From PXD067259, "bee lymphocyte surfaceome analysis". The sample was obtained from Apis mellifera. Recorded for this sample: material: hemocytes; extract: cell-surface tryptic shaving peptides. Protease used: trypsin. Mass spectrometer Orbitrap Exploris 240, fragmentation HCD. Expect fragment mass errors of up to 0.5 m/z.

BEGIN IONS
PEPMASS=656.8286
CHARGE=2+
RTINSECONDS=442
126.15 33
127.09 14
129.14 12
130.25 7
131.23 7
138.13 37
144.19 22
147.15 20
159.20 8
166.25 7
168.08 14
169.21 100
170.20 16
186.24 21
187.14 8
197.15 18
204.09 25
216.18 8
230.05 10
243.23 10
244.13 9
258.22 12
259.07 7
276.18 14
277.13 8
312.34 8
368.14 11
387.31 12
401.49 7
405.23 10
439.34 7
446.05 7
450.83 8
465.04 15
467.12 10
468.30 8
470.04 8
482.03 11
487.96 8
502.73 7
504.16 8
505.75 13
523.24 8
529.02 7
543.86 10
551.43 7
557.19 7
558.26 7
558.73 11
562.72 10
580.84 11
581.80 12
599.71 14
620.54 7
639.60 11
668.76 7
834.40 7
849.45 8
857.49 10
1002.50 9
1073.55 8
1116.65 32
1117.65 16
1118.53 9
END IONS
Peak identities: y1-H2O = 129.14, y1 = 147.15, a2 = 169.21, b2 = 197.15, y2-H2O = 258.22, y2 = 276.18, b4 = 368.14, y3 = 405.23, b5 = 439.34, y4 = 504.16, y10²⁺ = 558.73, y9 = 1002.50, y10 = 1116.65, y10 isotope = 1117.65
Match: PVNGAQQNVEEK (confident)
Chemical formula: C54H89N17O21; Monoisotopic mass: 1311.6419 Da; Bond coverage: 8 of 11; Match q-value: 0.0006; Taxon: Apis mellifera; Neutral mass: 1311.643 Da